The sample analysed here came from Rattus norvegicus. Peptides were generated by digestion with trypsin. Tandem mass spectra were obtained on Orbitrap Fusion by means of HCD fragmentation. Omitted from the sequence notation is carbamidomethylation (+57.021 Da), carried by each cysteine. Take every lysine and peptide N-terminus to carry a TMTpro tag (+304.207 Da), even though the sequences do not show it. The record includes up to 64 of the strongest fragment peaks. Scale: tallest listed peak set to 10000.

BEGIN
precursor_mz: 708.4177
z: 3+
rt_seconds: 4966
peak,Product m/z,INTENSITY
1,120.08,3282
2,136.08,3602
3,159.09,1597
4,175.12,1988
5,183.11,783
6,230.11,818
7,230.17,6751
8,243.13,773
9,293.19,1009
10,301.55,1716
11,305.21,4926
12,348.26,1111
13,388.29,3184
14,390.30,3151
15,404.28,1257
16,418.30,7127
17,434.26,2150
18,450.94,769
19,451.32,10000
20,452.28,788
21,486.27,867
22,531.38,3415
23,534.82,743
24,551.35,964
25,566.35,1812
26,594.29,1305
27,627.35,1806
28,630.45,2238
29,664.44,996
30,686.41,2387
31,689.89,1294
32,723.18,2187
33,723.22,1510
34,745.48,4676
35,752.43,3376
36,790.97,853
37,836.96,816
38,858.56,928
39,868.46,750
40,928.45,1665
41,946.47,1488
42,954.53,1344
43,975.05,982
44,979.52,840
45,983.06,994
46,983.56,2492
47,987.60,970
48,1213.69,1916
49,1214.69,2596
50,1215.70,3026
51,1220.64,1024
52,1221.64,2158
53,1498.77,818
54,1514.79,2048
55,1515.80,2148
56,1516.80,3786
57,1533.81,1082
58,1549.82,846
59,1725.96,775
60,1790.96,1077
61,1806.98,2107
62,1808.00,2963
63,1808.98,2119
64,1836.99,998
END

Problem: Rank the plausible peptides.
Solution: ILVDLERLDWDK
How sure: 0.99

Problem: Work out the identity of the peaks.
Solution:
immonium W: 159.09
intact tag: 305.21
a1: 390.30
b1: 418.30
y1: 451.32
b2: 531.38
y2: 566.35
b3: 630.45
b9++: 686.41
y8++: 689.89
b4: 745.48
y3: 752.43
b11++: 836.96
b5: 858.56
b6: 987.60